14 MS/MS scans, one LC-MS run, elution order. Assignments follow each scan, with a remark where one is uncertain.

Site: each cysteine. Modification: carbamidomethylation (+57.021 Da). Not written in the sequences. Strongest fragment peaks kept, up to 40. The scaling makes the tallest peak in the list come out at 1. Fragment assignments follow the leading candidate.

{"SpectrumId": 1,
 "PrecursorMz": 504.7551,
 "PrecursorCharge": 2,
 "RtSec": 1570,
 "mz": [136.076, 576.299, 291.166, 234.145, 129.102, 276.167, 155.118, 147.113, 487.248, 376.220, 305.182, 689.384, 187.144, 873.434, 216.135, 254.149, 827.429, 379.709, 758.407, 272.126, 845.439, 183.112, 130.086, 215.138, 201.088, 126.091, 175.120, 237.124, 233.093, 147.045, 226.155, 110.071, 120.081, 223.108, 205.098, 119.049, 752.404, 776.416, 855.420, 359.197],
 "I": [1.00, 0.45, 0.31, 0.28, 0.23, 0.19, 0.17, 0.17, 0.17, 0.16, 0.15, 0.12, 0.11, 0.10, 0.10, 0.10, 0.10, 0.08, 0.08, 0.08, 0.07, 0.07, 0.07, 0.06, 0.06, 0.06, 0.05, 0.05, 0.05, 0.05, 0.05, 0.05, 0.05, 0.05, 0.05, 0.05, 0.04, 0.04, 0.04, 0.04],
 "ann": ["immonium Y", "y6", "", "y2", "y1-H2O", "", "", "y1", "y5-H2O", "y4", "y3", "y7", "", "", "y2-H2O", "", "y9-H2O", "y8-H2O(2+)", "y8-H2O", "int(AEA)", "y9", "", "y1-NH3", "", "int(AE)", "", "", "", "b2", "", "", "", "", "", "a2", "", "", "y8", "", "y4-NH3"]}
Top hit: YS[Dehydrated]SLAEAASK, probability 50%; alternatively YSS[Dehydrated]LAEAASK, probability 40%
Protein match: Carbonic anhydrase 1 (CA1, P00915)
Protein's organism: Homo sapiens

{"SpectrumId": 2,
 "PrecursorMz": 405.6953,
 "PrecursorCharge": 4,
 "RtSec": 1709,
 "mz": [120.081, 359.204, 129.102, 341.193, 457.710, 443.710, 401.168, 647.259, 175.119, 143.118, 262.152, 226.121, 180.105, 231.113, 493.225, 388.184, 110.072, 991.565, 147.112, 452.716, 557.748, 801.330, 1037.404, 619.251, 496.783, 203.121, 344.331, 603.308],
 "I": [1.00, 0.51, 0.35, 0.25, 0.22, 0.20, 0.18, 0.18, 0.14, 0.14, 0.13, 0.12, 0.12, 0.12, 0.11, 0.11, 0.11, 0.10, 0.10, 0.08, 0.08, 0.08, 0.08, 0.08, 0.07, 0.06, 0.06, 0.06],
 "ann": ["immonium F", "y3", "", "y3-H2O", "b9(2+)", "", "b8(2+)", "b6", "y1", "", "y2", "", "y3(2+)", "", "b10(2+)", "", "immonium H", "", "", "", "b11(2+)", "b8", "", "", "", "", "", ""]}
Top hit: [Glu->pyro-Glu]-ESSSHHPGIAEFPSR, probability 70%; alternatively anything else, probability 30%

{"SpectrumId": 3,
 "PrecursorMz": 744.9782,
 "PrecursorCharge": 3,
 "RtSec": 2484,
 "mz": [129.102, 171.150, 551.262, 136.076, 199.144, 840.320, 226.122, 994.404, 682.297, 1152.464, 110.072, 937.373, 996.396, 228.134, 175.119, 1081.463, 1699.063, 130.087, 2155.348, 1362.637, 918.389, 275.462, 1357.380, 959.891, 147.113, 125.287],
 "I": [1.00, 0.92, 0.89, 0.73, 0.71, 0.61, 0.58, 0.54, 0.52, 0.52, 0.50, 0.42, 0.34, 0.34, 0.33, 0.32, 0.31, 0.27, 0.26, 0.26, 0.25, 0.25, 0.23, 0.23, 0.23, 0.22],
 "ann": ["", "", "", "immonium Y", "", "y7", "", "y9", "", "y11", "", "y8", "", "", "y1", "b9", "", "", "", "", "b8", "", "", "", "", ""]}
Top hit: KEDSCQLGYSAGPCMGM[Oxidation]T[Dehydrated]SR, probability 15%; alternatively KEDSCQLGYSAGPCM[Oxidation]GMT[Dehydrated]SR, probability 10%; alternatively KEDSCQLGYSAGPCM[Oxidation]GMTS[Dehydrated]R, probability 5%; alternatively anything else, probability 70%

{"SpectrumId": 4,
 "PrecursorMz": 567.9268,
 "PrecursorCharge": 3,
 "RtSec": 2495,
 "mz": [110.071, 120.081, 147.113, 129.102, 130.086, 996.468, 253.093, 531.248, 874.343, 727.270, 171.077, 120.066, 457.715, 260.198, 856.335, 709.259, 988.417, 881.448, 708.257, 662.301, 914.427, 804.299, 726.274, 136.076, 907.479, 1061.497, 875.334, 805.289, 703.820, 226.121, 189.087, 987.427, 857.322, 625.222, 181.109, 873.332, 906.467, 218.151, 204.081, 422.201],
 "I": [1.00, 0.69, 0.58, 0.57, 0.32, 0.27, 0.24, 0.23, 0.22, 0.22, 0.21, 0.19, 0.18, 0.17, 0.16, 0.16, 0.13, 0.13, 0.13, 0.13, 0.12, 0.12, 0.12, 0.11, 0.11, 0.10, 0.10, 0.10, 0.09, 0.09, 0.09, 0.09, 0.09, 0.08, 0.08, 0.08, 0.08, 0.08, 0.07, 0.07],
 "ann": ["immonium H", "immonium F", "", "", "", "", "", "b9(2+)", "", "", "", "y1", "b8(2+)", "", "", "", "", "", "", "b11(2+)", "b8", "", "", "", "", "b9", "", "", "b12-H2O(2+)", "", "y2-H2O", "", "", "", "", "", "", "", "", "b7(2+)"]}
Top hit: HRHPDEAAFFDTAST, probability 85%; alternatively anything else, probability 15%
PTMs: none
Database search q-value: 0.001
Protein match: Fibrinogen alpha chain (FGA, P02671)
Protein's organism: Homo sapiens

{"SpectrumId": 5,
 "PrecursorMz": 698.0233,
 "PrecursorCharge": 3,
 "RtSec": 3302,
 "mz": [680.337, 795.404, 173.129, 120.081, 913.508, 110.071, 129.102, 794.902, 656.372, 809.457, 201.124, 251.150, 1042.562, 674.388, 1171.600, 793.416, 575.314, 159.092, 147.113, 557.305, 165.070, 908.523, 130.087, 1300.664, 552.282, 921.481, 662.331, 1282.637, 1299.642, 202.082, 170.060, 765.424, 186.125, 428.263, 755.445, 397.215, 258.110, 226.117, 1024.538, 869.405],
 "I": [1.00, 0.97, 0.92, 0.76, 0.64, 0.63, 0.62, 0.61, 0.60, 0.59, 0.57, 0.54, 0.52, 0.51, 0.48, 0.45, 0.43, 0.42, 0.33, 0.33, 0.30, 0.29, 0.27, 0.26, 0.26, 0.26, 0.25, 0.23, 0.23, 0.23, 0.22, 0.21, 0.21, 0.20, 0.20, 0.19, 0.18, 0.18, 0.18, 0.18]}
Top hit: unknown

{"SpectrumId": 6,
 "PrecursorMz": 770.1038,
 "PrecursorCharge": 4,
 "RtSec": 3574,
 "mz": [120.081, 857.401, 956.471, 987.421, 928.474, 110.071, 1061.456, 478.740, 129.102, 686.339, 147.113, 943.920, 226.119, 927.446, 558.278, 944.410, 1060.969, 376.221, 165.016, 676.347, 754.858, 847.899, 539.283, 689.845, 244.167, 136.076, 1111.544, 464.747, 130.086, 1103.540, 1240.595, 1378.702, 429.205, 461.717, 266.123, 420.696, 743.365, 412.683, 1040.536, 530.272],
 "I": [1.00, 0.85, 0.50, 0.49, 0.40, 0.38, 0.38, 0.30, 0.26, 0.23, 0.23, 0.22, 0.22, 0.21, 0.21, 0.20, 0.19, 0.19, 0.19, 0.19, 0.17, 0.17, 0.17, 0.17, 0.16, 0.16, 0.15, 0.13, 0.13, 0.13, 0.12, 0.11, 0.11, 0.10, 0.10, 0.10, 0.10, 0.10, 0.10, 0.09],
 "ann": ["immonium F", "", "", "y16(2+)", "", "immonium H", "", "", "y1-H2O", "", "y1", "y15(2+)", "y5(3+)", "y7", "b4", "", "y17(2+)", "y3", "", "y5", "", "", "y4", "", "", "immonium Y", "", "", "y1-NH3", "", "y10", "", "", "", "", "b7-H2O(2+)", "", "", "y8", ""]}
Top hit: SRWQEGNVFSCSVM[Oxidation]H[Oxidation]EALHNHYTQK, probability 70%; alternatively anything else, probability 30%

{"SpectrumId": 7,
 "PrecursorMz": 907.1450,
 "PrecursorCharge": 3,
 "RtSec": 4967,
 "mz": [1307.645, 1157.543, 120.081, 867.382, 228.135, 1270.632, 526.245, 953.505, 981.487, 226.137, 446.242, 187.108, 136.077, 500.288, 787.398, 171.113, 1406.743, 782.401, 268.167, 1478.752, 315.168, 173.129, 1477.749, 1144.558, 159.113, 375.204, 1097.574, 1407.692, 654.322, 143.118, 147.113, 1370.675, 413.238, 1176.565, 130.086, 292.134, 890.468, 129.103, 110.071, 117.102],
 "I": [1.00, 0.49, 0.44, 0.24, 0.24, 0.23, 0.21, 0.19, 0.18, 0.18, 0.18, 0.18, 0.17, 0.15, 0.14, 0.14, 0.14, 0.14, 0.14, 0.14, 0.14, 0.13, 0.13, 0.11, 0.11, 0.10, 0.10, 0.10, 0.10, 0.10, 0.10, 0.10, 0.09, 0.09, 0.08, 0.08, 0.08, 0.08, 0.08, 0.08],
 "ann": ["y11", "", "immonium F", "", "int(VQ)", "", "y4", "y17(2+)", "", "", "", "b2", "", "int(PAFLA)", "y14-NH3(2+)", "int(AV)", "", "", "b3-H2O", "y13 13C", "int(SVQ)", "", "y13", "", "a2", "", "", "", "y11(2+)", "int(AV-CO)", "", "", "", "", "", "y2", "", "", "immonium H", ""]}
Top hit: VSVQLEASPAFLAVPVEKEQAPHCI, probability 90%
PTMs: only the fixed ones
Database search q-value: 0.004
Protein match: Alpha-2-macroglobulin (A2M, P01023)
Protein's organism: Homo sapiens

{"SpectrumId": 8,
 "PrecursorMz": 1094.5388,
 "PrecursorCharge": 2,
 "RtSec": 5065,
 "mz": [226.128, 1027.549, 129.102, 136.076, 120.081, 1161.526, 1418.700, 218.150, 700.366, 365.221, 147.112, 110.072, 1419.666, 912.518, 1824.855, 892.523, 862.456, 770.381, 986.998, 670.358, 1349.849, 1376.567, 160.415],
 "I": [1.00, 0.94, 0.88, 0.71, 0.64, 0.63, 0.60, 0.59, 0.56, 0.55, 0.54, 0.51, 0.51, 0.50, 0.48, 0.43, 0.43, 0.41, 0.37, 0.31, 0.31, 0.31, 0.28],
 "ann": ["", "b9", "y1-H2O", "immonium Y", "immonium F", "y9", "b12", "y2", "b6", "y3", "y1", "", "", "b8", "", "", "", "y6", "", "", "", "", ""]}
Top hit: SELRVDLVDFEDNYQFAK, probability 90%
PTMs: none
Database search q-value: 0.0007
Protein match: Ficolin-2 (FCN2, Q15485)
Protein's organism: Homo sapiens

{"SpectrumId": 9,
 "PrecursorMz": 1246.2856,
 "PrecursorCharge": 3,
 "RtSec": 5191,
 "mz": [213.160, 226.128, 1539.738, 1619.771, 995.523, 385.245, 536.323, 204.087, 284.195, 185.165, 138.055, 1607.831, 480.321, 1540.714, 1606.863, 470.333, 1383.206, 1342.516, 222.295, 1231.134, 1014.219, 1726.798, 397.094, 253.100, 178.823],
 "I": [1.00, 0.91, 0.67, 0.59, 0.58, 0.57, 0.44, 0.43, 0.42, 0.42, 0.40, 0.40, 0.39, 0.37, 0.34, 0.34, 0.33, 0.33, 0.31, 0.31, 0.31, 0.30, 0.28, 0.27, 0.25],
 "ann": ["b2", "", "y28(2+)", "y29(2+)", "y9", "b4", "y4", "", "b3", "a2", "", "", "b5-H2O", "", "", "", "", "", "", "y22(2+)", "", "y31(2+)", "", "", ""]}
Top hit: VLATLCGQESTDTERAPGKDTFYSLGSSLDITFR isolated at M+1, probability 60%; alternatively anything else, probability 40%

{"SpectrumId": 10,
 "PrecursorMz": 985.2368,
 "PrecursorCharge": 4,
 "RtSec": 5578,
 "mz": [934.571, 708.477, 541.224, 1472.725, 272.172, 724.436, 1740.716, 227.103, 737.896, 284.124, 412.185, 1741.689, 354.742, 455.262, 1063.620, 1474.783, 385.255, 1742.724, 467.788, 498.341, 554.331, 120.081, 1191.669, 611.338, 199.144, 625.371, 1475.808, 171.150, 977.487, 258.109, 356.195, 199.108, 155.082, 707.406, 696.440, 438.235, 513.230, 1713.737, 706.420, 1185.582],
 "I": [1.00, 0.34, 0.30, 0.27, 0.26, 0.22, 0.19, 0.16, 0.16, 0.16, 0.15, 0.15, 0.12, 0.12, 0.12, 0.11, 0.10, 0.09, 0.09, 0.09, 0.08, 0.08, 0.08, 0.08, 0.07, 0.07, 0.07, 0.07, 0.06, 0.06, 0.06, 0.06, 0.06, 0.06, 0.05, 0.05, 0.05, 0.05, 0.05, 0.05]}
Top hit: unassigned

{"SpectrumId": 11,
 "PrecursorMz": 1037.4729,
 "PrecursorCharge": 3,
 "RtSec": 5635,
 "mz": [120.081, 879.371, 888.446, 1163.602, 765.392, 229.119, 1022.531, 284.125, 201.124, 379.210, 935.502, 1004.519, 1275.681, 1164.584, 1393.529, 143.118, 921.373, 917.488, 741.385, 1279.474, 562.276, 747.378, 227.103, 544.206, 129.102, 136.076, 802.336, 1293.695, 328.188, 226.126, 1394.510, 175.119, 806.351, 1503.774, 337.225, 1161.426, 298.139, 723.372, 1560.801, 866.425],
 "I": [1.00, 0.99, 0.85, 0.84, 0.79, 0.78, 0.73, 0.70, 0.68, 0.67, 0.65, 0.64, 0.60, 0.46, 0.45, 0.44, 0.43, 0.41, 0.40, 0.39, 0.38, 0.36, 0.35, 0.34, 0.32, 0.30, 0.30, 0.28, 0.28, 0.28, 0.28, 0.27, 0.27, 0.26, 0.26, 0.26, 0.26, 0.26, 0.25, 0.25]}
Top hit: none found

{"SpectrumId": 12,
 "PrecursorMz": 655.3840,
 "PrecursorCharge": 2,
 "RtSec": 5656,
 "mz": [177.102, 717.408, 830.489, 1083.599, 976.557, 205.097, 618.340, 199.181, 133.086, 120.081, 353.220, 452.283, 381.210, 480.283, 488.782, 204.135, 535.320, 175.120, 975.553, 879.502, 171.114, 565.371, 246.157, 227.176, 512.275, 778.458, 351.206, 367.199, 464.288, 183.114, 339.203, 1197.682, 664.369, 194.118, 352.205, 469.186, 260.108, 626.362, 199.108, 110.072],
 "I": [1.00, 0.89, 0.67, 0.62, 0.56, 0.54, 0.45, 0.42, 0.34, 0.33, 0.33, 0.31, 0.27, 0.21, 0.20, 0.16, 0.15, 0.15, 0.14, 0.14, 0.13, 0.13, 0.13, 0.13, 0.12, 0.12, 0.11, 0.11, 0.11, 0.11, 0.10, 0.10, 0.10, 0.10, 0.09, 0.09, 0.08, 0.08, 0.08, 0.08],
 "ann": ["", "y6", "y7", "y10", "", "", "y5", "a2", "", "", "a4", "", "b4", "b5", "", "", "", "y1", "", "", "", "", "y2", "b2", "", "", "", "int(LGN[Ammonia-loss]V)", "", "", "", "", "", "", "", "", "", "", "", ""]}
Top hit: LLGN[Ammonia-loss]VLVCVLAR, probability 75%; alternatively anything else, probability 25%

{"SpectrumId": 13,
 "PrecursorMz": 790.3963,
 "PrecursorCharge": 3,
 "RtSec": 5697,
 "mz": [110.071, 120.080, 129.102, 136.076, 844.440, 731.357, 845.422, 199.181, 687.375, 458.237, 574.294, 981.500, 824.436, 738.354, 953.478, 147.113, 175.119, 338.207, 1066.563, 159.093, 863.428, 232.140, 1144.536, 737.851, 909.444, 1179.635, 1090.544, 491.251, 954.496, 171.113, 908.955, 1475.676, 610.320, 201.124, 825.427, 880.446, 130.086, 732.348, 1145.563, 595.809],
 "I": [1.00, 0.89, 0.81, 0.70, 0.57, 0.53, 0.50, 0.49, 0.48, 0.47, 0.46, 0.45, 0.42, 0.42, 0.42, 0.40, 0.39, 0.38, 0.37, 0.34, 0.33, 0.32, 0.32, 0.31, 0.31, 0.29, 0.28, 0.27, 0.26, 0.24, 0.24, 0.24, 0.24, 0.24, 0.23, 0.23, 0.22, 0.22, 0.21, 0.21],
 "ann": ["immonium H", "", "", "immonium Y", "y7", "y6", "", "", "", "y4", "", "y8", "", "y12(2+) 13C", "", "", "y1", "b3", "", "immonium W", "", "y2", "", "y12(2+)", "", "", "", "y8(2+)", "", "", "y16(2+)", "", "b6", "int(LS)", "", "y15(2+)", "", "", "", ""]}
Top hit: [Glu->pyro-Glu]-ELLSQGATLSGWYHLCLPEGR, probability 75%; alternatively anything else, probability 25%

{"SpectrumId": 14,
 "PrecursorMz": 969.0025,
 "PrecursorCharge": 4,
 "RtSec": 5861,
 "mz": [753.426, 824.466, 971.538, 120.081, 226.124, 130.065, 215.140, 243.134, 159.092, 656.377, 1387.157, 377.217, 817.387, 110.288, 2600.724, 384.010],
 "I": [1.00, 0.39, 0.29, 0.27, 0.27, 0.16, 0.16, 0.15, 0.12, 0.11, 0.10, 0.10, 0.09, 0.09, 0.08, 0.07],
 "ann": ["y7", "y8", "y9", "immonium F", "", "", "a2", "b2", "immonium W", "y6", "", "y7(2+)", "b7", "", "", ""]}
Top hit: LEPDPQHPGAWLPLLSN[Deamidated]GPHASSLWSLFAPSSPIPR, probability 50%; alternatively LEPDPQHPGAWLPLLSNGPHASSLWSLFAPSSPIPR isolated at M+1, probability 10%; alternatively anything else, probability 40%

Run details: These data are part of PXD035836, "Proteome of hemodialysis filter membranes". The sample analysed here came from Homo sapiens. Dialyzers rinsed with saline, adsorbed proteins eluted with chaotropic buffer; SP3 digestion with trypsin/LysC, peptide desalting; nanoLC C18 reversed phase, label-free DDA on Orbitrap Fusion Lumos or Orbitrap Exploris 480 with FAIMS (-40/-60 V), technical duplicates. Experimental condition: material: hemodialysis membrane eluate; clinical group: end stage renal disease; treatment: hemodialysis; extract: chaotropic buffer elution; time: day 5; method: Orbitrap Exploris 480 with FAIMS. For digestion, trypsin was used. Fragmentation mode: HCD.